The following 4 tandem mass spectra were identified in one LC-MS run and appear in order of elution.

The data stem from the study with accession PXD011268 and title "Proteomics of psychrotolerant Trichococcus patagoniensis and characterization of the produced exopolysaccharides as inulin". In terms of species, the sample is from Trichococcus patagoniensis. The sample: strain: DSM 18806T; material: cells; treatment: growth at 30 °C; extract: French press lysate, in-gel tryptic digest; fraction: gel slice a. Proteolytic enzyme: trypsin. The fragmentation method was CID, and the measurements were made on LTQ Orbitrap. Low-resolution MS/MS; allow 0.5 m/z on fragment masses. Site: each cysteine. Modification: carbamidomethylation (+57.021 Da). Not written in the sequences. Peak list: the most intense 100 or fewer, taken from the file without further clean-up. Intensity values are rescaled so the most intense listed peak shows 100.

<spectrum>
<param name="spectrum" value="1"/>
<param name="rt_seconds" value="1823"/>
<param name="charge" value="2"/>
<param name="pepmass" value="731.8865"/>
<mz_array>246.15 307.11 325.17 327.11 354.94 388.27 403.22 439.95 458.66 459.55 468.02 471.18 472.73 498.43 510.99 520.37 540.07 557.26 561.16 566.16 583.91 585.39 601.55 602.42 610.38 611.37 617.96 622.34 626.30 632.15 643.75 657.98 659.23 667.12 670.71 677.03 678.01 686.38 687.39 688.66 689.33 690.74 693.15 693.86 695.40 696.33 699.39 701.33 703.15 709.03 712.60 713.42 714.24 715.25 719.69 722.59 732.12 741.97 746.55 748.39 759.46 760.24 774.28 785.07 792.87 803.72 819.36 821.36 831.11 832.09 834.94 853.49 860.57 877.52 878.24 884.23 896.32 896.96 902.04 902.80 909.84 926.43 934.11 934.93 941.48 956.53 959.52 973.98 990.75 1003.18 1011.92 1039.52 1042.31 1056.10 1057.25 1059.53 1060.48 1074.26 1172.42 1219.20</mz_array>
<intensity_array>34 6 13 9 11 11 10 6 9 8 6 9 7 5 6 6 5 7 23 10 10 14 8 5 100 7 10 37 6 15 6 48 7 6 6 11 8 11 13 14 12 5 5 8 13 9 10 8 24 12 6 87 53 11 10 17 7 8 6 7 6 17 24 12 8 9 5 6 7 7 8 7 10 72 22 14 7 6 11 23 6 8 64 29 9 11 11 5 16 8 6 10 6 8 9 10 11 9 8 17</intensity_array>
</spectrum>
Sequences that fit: {"VFELTVAAAGNNEK": "90%"}
Peak assignments:
561.16: y(5)
632.15: y(6)
703.15: y(7)
774.28: y(8)
689.33: b(6)
760.24: b(7)
959.52: b(10)
471.18: b(4)-H2O
941.48: b(10)-H2O

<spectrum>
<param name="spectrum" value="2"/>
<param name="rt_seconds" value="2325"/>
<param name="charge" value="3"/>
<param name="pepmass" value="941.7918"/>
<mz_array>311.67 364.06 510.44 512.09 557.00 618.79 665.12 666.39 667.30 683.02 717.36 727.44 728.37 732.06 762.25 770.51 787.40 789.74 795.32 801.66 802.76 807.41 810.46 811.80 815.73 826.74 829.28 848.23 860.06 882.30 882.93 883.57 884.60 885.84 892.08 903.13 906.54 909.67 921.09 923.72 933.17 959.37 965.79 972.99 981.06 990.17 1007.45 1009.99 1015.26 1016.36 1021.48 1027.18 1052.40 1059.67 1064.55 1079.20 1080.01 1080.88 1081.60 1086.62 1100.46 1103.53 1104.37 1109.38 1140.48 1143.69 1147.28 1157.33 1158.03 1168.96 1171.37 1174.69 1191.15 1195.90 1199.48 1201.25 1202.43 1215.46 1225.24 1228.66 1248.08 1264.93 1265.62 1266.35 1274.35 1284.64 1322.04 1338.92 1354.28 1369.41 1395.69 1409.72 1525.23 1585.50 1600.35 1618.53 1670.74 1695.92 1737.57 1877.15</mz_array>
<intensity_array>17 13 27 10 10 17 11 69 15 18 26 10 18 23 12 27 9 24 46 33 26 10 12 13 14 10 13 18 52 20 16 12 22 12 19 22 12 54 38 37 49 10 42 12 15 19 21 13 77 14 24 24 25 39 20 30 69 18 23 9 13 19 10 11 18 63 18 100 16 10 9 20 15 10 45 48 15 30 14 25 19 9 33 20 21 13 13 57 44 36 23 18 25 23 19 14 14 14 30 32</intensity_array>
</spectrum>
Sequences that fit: {"VVYDAAIKAGAPADCIQWVEGVSM[Oxidation]EK": "99%"}
Peak assignments:
510.44: y(4)
666.39: y(6)
795.32: y(7)
882.93: y(15)^2
1103.53: y(20)^2
1059.67: b(11)
965.79: b(18)^2
1015.26: b(19)^2
1080.01: b(20)^2
1157.33: b(22)^2
1201.25: b(23)^2
1338.92: b(25)^2
1265.62: b(24)-H2O^2
667.30: y(6) isotope

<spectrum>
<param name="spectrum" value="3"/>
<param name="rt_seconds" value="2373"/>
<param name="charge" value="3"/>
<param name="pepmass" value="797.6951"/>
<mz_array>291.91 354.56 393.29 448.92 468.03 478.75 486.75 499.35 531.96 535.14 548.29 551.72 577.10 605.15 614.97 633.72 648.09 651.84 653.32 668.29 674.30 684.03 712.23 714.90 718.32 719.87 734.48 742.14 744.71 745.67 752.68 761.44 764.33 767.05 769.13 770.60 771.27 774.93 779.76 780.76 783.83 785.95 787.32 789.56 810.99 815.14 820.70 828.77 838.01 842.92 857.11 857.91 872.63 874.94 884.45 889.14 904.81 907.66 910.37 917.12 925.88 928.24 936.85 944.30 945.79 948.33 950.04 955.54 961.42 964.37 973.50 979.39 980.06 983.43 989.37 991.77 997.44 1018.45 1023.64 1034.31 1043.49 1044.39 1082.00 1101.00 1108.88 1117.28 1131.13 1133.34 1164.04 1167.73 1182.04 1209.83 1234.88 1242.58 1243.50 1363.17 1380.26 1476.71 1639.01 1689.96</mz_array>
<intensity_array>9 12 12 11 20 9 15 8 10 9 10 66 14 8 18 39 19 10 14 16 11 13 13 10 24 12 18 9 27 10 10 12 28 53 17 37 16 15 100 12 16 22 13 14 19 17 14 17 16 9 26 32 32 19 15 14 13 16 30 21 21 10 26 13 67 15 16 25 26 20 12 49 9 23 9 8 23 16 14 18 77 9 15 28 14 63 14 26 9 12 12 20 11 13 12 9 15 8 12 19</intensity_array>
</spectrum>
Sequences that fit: {"NDYALANFDGTPTFEYADPNR": "90%"}
Peak assignments:
605.15: y(10)^2
742.14: y(13)^2
872.63: y(15)^2
964.37: y(17)^2
393.29: b(3)
577.10: b(5)
764.33: b(14)^2
828.77: b(15)^2
910.37: b(16)^2
945.79: b(17)^2
1108.88: b(20)^2
718.32: y(6)-NH3

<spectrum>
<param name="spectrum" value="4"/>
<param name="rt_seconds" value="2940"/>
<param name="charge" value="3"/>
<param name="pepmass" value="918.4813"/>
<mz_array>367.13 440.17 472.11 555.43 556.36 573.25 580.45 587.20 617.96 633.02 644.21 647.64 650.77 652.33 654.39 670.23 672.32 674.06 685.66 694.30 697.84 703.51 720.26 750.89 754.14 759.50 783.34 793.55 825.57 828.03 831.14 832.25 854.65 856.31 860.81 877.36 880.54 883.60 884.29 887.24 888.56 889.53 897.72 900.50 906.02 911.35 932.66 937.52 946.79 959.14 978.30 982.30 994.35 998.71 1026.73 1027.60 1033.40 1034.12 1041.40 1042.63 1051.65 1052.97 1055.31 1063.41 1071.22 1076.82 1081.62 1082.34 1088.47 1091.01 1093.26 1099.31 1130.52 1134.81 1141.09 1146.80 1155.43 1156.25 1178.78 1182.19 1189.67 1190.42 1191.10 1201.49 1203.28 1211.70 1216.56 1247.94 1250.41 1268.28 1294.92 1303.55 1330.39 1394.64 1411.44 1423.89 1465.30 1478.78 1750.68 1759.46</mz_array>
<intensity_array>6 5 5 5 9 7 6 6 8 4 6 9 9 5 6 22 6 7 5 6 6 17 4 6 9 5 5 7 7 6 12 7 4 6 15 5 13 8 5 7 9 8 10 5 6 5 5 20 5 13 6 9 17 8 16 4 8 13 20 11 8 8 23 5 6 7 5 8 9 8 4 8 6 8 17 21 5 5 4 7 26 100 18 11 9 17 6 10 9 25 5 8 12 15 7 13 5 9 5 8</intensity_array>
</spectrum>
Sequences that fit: {"EANQINPNIGTGTIEIEAESVEILAK": "99%"}
Peak assignments:
573.25: y(5)
672.32: y(6)
759.50: y(7)
888.56: y(8)
1088.47: y(10)
1201.49: y(11)
1330.39: y(12)
880.54: y(17)^2
1099.31: y(21)^2
670.23: b(6)
994.35: b(9)
897.72: b(17)^2
1041.40: b(20)^2
1155.43: b(22)^2
703.51: b(14)-H2O^2
556.36: b(5) or y(5)-NH3
1268.28: y(24)-H2O^2 or b(24)^2